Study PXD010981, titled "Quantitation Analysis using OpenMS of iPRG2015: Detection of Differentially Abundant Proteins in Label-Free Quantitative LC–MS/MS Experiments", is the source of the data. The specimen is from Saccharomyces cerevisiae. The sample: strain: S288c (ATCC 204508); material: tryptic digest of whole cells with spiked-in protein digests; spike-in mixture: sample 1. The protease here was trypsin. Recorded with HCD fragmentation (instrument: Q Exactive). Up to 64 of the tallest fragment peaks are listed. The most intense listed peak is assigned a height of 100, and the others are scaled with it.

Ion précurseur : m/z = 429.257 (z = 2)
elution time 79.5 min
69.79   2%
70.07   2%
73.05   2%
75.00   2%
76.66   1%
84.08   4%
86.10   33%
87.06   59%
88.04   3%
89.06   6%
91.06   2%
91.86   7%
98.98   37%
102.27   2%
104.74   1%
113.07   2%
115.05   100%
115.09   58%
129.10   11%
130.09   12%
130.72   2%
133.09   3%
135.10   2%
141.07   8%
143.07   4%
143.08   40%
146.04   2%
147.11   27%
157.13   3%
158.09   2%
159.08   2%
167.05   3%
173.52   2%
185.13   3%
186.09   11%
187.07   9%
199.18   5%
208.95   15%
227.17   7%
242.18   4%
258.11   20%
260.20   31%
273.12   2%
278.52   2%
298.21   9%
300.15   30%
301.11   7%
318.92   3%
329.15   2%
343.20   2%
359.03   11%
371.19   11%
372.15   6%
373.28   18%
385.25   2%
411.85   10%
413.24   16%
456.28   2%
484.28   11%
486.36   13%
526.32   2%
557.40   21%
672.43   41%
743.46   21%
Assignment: NLQELLK - 40%; alternatively NIQELLK - 40%; alternatively LIENQLK - 5%
Measured neutral mass: 856.499 Da
What each peak is (best match): 147.11 = y1, 260.20 = y2, 373.28 = y3, 743.46 = y6, 129.10 = y1-18, 130.09 = y1-17, 242.18 = y2-18, 87.06 = a1, 371.19 = internal LQE, 484.28 = internal LQEL, 84.08 = immonium K-17, 86.10 = immonium L/I